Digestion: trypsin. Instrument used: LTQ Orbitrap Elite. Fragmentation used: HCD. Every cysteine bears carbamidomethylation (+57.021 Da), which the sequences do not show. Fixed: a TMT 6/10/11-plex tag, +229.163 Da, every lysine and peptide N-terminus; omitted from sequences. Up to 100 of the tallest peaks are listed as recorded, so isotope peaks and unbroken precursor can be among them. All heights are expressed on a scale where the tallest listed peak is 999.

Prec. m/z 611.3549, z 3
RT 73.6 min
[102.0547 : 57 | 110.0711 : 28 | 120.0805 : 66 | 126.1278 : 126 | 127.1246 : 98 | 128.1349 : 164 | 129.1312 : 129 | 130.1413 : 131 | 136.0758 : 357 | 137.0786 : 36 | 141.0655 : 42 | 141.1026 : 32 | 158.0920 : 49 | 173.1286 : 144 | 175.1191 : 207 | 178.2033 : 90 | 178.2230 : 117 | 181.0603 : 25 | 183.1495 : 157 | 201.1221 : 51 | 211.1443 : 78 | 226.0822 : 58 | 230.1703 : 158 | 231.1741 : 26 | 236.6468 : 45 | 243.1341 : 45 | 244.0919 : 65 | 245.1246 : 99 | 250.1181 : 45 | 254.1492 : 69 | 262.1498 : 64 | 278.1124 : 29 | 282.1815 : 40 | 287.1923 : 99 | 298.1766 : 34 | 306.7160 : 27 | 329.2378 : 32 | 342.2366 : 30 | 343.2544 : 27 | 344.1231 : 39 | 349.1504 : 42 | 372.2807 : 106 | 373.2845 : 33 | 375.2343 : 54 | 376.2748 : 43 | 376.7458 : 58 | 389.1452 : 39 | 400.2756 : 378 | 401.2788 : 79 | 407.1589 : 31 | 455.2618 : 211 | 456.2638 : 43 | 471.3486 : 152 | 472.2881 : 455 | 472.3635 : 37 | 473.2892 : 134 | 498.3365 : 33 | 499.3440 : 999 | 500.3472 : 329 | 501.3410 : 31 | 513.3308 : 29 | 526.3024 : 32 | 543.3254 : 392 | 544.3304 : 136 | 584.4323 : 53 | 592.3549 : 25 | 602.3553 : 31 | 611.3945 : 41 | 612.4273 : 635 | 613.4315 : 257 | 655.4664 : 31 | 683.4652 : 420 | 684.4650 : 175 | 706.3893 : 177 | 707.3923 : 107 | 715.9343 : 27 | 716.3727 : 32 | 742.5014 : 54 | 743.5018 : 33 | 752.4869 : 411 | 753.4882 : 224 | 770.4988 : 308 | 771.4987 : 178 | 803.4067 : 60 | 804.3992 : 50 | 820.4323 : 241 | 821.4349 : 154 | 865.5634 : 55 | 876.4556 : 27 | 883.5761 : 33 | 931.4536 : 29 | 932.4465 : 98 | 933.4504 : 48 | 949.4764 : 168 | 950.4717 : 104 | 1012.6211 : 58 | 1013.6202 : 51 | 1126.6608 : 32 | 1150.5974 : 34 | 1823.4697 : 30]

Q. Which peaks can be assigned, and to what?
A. 499.3440 (b3), 472.2881 (y4), 683.4652 (b5), 752.4869 (b6-H2O), 543.3254 (y5), 400.2756 (b2), 136.0758 (immonium Y), 500.3472 (b3 iso1), 770.4988 (b6), 820.4323 (y7), 753.4882 (b6-H2O iso1), 455.2618 (y4-NH3), 175.1191 (y1), 771.4987 (b6 iso1), 706.3893 (y6), 684.4650 (b5 iso1), 949.4764 (y8), 128.1349 (reporter ion), 230.1703 (cleaved tag), 183.1495 (PL-CO internal), 821.4349 (y7 iso1), 471.3486 (a3), 173.1286 (SL-CO internal), 544.3304 (y5 iso1), 473.2892 (y4 iso1), 130.1413 (reporter ion), 129.1312 (reporter ion), 126.1278 (reporter ion), 707.3923 (y6 iso1), 372.2807 (a2), 950.4717 (y8 iso1), 245.1246 (y2-NH3), 287.1923 (b1), 127.1246 (reporter ion), 932.4465 (y8-NH3), 401.2788 (b2 iso1), 211.1443 (PL internal), 244.0919 (EN internal), 262.1498 (y2), 803.4067 (y7-NH3), 226.0822 (EN-H2O internal), 1012.6211 (b8), 102.0547 (immonium E), 865.5634 (b7-H2O), 375.2343 (y3), 742.5014 (a6), 201.1221 (SL internal), 1013.6202 (b8 iso1), 158.0920 (y1-NH3), 933.4504 (y8-NH3 iso1), 250.1181 (NY-CO internal), 236.6468 (y4(2+)), 243.1341 (LE internal), 456.2638 (y4-NH3 iso1), 349.1504 (NYA internal), 282.1815 (APL internal), 389.1452 (ENY-H2O internal), 137.0786 (immonium Y iso1), 298.1766 (PLS internal), 743.5018 (a6 iso1), 373.2845 (a2 iso1), 883.5761 (b7), 1126.6608 (b9), 526.3024 (y5-NH3), 407.1589 (ENY internal), 655.4664 (a5), 931.4536 (y8-H2O), 278.1124 (NY internal), 231.1741 (cleaved tag iso1)

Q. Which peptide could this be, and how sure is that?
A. GLVIASLENYAPLSR
Assignment confidence: 99%